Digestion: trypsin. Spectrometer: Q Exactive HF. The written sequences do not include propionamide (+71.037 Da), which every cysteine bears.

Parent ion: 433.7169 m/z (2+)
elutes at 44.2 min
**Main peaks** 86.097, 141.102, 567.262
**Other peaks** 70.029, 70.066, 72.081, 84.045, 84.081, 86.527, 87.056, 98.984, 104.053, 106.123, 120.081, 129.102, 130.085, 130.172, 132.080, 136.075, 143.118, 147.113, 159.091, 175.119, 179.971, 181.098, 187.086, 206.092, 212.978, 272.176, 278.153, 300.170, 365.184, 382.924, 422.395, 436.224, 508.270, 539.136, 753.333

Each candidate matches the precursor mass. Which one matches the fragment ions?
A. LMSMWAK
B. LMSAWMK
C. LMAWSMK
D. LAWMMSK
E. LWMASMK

Which one? E, LWMASMK. b and y ions matched: 2 for A, 3 for B, 4 for C, 3 for D and 7 for E.

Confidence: firm, 98%
Ion assignments: 147.11 y1 | 278.15 y2 | 365.18 y3 | 436.22 y4 | 567.26 y5 | 753.33 y6 | 300.17 b2 | 129.10 y1-H2O | 130.09 y1-NH3 | 272.18 a2 | 84.08 immonium K-NH3 | 86.10 immonium L/I | 104.05 immonium M | 159.09 immonium W